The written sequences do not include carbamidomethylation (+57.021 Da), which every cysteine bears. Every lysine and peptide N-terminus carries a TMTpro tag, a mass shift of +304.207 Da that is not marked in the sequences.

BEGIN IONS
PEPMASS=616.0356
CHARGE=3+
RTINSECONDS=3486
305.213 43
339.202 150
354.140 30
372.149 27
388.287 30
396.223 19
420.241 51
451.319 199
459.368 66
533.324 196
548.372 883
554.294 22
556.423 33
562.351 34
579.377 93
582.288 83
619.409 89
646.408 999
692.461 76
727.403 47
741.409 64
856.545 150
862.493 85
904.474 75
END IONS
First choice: DLIPLQGGEAPK, probability 0.99
Mass error: -0.4 ppm
Bond coverage: 8 of 11
From protein: Solute carrier family 2, facilitated glucose transporter member 10 (SLC2A10, O95528)
Protein positions: 197-208
Species: Homo sapiens
Residues whose order the peaks leave open: P4-L5, G7-E9
Matched peaks: 646.408 = b3, 548.372 = y2, 451.319 = y1, 533.324 = b2, 856.545 = b5, 339.202 = internal PLQ, 619.409 = y3, 862.493 = y6, 582.288 = internal PLQGGE, 420.241 = b1, 305.213 = tag ion, 372.149 = internal QGGE, 396.223 = internal PLQG

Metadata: The sample was obtained from Homo sapiens. Conditions of this sample: run type: fraction series; extract: whole proteome (no phospho-enrichment); tmt channels: vehicle (DMSO) or ALK inhibitor (AL1), monoculture or coculture with fibroblasts, 4 replicates each; fraction: 15. Proteins were digested with trypsin. The peptides were measured on Q Exactive.